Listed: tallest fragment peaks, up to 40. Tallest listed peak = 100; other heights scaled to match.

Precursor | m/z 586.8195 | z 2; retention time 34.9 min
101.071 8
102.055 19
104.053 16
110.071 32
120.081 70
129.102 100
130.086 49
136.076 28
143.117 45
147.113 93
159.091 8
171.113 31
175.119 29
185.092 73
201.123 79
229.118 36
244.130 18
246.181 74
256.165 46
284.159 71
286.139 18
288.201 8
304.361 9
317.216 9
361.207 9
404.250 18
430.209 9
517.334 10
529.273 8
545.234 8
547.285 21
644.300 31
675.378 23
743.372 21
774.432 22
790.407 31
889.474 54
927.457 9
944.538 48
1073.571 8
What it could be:
1. (+42.01)-AAVVDKWDVK	almost certain
Modified residues: acetylation on the N-terminus
Elemental formula: C54H85N13O16
Monoisotopic mass: 1171.6237 Da
Precursor error: +0.6 ppm
Cleavages seen: 8 of 9
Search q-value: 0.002
Measured neutral mass: 1171.624 Da
Residues the ladder does not order: A1-A2
Peak labels:
ion	m/z
y1	147.113
y2	246.181
y3	361.207
y4	547.285
y5	675.378
y6	790.407
y7	889.474
b2	185.092
b3	284.159
b8	927.457
y1-H2O	129.102
y1-NH3	130.086
y4-H2O	529.273
a3	256.165
int(AV-CO)	143.117
int(AV)	171.113
int(DK)	244.130
int(DKW)	430.209
int(DKWD)	545.234
immonium W	159.091

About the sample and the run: The specimen is from Prorocentrum donghaiense. Experimental condition: material: cells (field phytoplankton); setting: coastal sea, dinoflagellate bloom area; extract: tryptic peptides, high-pH reversed-phase fraction. Digest: trypsin. MS instrument: Q Exactive HF | fragmentation: HCD.